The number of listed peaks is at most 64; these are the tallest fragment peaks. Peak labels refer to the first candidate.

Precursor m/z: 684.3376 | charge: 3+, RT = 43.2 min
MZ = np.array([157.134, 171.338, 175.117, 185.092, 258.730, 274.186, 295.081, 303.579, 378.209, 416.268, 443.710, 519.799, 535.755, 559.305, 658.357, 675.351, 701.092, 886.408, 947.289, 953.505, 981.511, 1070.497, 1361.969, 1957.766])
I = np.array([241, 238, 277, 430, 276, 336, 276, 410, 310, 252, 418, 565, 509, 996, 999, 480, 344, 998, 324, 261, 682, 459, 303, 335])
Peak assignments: int(PS) at 185.092; b6++ at 378.209; y8++ at 443.710; y10++ at 535.755; y5 at 559.305; b5 at 658.357; y8 at 886.408; a8 at 953.505; b8 at 981.511; y10 at 1070.497
Interpretation: KLEC(pam)LPPEPSPDDPESVK (confidence 90%)
Mods: propionamide on C4
Formula: C89H143N21O32S
Theoretical neutral mass: 2049.9929 Da
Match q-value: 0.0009
Organism: Bos taurus

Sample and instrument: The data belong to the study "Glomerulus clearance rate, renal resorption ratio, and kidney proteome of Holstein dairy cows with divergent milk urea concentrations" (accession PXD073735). Species sampled: Bos taurus. Sample conditions: strain: German Holstein; material: kidney cortex and medulla; medium: total mixed ration, 15% crude protein. Protease: trypsin. For these measurements the instrument was Q Exactive HF.